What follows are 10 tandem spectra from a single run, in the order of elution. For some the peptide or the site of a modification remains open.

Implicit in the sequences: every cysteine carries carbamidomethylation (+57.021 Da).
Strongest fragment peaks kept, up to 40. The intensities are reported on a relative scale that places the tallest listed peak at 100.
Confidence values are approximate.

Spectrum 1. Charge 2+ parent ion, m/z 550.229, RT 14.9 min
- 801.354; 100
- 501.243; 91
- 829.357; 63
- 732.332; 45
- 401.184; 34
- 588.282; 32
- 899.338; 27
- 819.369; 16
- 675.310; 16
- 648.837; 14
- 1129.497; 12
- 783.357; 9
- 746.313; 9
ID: SLS(ph)GSSPCPK, 90%; alternatively S(ph)LSGSSPCPK, 10%
Chemical formula: C41H71N12O19PS
Precursor neutral mass: 1098.443 Da
Peak assignments for the first candidate: 401.184 y8-98^2, 501.243 y4, 588.282 y5, 675.310 y6, 732.332 y7, 801.354 y8-98, 899.338 y8

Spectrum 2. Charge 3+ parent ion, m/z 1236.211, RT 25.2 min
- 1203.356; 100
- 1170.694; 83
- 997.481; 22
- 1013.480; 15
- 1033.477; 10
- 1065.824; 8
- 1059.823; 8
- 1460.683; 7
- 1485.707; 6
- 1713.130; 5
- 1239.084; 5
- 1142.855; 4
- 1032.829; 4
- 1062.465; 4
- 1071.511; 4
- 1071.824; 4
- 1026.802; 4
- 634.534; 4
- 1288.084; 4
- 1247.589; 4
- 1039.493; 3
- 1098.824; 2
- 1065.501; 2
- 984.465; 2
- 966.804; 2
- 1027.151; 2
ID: IWDPT(ph)PSHTPAGAATPGRGDT(ph)PGHATPGHGGATSSAR, 10%; alternatively IWDPTPSHTPAGAAT(ph)PGRGDT(ph)PGHATPGHGGATSSAR, 10%; alternatively IWDPTPSHT(ph)PAGAATPGRGDT(ph)PGHATPGHGGATSSAR, 10%; alternatively IWDPT(ph)PSHTPAGAATPGRGDTPGHAT(ph)PGHGGATSSAR, 5%
Precursor neutral mass: 3705.611 Da
Peak assignments for the first candidate: 984.465 b20-98^2, 997.481 y11, 1013.480 y22-98^2, 1033.477 b20^2, 1062.465 y22^2, 1247.589 y28-98^2, 1288.084 y28-17^2, 1460.683 y16, 1485.707 b15-98

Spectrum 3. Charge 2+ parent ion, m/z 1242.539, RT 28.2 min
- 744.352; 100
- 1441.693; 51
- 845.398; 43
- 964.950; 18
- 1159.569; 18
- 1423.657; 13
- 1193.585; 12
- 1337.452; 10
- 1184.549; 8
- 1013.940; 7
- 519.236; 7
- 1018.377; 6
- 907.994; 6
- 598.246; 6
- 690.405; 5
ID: QGGSQPSSFS(ph)PGQSQVTPQDQEK, 60%; alternatively QGGSQPS(ph)SFSPGQSQVTPQDQEK, 15%; alternatively QGGSQPSS(ph)FSPGQSQVTPQDQEK, 10%
Precursor neutral mass: 2483.063 Da
Peak assignments for the first candidate: 519.236 y4, 598.246 int(PQDQE), 744.352 y6, 845.398 y7, 964.950 y18-98^2, 1013.940 y18^2, 1159.569 y10, 1441.693 y13

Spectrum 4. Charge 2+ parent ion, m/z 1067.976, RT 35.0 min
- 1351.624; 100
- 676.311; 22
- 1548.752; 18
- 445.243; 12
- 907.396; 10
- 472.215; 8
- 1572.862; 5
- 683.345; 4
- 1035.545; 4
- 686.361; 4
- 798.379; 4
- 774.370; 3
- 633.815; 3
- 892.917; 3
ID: SVSS(ph)FPVPQDNVDTHPGSGK, 40%; alternatively SVS(ph)SFPVPQDNVDTHPGSGK, 25%; alternatively S(ph)VSSFPVPQDNVDTHPGSGK, 25%
Precursor neutral mass: 2133.937 Da
Peak assignments for the first candidate: 445.243 y5, 676.311 y13^2, 683.345 y7, 686.361 b7-98, 774.370 y15^2, 798.379 y8, 1351.624 y13

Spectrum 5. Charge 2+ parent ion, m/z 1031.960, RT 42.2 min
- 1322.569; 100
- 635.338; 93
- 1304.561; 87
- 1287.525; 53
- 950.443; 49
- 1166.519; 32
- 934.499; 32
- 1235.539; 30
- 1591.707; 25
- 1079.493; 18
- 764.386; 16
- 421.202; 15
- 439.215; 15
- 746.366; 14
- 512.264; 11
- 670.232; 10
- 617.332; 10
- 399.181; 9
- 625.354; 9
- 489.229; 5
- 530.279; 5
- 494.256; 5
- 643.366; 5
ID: LLESSLSS(ph)SEGEEPVEYK, 75%; alternatively LLESSLS(ph)SSEGEEPVEYK, 20%
Precursor neutral mass: 2061.905 Da
Peak assignments for the first candidate: 421.202 y3-18, 439.215 y3, 512.264 b5-18, 530.279 b5, 617.332 y5-18, 625.354 b6-18, 635.338 y5, 643.366 b6, 746.366 y6-18, 764.386 y6, 950.443 y8, 1079.493 y9, 1166.519 y10, 1235.539 y11-98, 1322.569 y12-98

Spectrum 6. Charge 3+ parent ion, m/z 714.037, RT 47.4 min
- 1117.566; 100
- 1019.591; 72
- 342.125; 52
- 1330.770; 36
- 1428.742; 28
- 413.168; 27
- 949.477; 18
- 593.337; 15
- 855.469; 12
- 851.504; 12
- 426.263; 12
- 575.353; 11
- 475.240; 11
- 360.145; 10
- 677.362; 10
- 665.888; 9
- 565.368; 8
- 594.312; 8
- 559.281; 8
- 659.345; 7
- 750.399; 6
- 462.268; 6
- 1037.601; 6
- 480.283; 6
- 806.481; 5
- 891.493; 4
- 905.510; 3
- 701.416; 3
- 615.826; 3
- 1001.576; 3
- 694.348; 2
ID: (ac)-SETAPLAPTIPAPAEKT(ph)PVK, 90%
Chemical formula: C93H155N22O33P
Precursor neutral mass: 2139.089 Da
Peak assignments: 342.125 b3-18, 360.145 b3, 413.168 b4-18, 426.263 y4-98, 475.240 y8^2, 480.283 int(PLAPT), 559.281 y10^2, 615.826 y11^2, 665.888 y13-98^2, 694.348 b7-18, 701.416 y14-98^2, 750.399 y14^2, 806.481 y16-98^2, 851.504 y8-98, 855.469 y16^2, 949.477 y8, 1019.591 y10-98, 1117.566 y10, 1330.770 y13-98, 1428.742 y13

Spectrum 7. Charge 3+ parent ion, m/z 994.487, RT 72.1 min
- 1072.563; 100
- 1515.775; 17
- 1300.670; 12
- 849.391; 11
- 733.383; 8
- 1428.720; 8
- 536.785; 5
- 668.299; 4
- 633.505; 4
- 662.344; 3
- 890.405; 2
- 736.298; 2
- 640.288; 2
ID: TRS(ph)PDVISSASTALSQDIPEIASEALSR, 75%; alternatively T(ph)RSPDVISSASTALSQDIPEIASEALSR, 15%
Precursor neutral mass: 2980.439 Da
Peak assignments for the first candidate: 536.785 y10^2, 662.344 y6, 668.299 b13-18^2, 733.383 y7, 736.298 b6, 849.391 b7, 890.405 b17-17^2, 1072.563 y10, 1300.670 y12, 1428.720 y13, 1515.775 y14

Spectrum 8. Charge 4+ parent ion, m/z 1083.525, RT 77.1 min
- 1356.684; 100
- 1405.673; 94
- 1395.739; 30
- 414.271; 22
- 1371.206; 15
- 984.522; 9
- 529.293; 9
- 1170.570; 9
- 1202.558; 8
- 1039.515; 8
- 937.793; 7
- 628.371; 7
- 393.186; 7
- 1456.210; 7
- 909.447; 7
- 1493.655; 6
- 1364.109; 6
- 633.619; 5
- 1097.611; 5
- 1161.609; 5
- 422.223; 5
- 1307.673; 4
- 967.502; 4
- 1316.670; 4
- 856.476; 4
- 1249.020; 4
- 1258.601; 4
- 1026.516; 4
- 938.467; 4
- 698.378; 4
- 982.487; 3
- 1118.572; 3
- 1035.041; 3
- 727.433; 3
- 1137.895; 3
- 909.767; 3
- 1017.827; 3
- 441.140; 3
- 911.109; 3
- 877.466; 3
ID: S(ph)HSVGGPLQNIDFTQRPFHGISTVS(ph)LPNSLQEVVDPLGK, 20%; alternatively S(ph)HSVGGPLQNIDFTQRPFHGIS(ph)TVSLPNSLQEVVDPLGK, 15%; alternatively S(ph)HSVGGPLQNIDFTQRPFHGIST(ph)VSLPNSLQEVVDPLGK, 15%; alternatively SHS(ph)VGGPLQNIDFTQRPFHGISTVS(ph)LPNSLQEVVDPLGK, 10%
Precursor neutral mass: 4330.071 Da
Peak assignments for the first candidate: 393.186 b4-98, 414.271 y4, 529.293 y5, 628.371 y6, 698.378 y13^2, 727.433 y7, 856.476 y8, 938.467 y17^2, 967.502 y9-17, 982.487 b18-98^2, 984.522 y9, 1097.611 y10, 1395.739 y13

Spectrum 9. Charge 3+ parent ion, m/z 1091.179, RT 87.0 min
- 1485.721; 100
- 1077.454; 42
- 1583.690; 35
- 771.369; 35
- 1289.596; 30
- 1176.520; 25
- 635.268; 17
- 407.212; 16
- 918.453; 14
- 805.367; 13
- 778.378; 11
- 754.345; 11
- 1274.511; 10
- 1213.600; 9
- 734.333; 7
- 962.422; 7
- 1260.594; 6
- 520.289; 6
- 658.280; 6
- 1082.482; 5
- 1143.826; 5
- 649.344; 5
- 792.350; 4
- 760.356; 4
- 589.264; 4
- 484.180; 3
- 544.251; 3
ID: WVEENIPSSFTDVALPVLVDS(ph)DEEIMTR, 90%
Chemical formula: C141H220N33O52PS
Precursor neutral mass: 3270.515 Da
Peak assignments: 407.212 y3, 520.289 y4, 544.251 b4, 635.268 int(PSSFTD), 649.344 y5, 658.280 b5, 754.345 b6-17, 760.356 y6-18, 771.369 b6, 778.378 y6, 792.350 y13^2, 962.422 y8-98, 1077.454 y9-98, 1176.520 y10-98, 1274.511 y10, 1289.596 y11-98, 1485.721 y13-98, 1583.690 y13

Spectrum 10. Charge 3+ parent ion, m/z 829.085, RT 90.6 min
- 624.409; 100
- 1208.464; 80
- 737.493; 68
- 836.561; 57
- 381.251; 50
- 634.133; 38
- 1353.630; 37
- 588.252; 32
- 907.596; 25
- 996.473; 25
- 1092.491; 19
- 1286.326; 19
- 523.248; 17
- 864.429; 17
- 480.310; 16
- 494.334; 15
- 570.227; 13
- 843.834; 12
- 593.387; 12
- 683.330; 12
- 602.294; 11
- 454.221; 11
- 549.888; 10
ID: EGPVAS(ph)PPFMDLEQAVLPAVIPK, 90%
Chemical formula: C111H178N25O35PS
Precursor neutral mass: 2484.233 Da
Peak assignments: 381.251 int(AVLP), 523.248 b6-98, 588.252 int(PPFMD), 624.409 y6, 737.493 y7, 836.561 y8, 864.429 b9-98, 907.596 y9, 1208.464 b11

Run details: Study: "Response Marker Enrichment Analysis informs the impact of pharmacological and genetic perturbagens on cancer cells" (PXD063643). The sample material stems from Homo sapiens. Sample conditions: strain: MV4-11; material: acute myeloid leukaemia cell line cells; health: acute myeloid leukaemia; extract: phosphopeptide enrichment (TiO2). The proteins had been digested by trypsin. Acquisition instrument: Q Exactive.